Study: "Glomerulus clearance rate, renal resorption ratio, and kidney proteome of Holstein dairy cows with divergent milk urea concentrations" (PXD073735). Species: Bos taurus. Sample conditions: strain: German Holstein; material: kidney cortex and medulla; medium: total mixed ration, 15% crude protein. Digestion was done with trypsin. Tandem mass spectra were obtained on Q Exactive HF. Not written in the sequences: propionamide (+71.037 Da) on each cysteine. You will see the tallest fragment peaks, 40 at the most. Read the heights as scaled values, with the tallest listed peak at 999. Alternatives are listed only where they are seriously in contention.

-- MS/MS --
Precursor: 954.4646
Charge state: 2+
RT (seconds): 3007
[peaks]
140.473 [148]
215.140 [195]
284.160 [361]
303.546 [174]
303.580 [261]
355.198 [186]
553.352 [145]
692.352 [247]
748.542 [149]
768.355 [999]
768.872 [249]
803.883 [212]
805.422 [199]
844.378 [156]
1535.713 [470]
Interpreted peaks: 215.140 (b_2), 284.160 (b_3-H2O), 355.198 (b_4-H2O), 692.352 (y_6), 768.355 (y_13++), 803.883 (y_14++), 805.422 (y_7), 1535.713 (y_13)
ID: ITSAPDM[Oxidation]EEILTESEVK, probability 0.90
Calculated mass: 1906.9081 Da; Error: +3.4 ppm; Explained intensity: 69%; Bonds covered: 5 of 16; Neutral mass: 1906.915 Da